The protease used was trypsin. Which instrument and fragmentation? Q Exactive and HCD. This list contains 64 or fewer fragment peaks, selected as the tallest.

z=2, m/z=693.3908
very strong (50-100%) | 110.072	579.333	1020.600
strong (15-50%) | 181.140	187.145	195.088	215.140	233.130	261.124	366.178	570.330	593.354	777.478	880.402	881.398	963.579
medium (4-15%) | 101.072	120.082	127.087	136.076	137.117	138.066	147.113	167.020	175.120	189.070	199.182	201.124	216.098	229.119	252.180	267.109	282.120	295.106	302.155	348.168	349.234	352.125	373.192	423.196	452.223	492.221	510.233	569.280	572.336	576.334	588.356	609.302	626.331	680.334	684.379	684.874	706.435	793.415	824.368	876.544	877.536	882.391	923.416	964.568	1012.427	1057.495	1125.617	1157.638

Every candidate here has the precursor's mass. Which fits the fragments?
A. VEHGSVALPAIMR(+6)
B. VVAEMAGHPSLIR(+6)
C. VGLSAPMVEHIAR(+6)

Option A: VEHGSVALPAIMR(+6). Looking at matched b and y ions, we get 15 for A, 1 for B and 2 for C.

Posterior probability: 99%
Interpreted peaks:
110.072  Imm-H
181.140  y1
195.088  internal HG
201.124  a2
229.119  b2
267.109  internal EH
282.120  internal HGS
348.168  b3-H2O
366.178  b3
423.196  b4
492.221  b5-H2O
510.233  b5
570.330  y11-H2O^2+
576.334  y5-NH3
579.333  y11^2+
593.354  y5
609.302  b6
680.334  b7
684.379  prec-H2O^2+
684.874  prec-NH3^2+
706.435  y6
777.478  y7
793.415  b8
876.544  y8
963.579  y9
1020.600  y10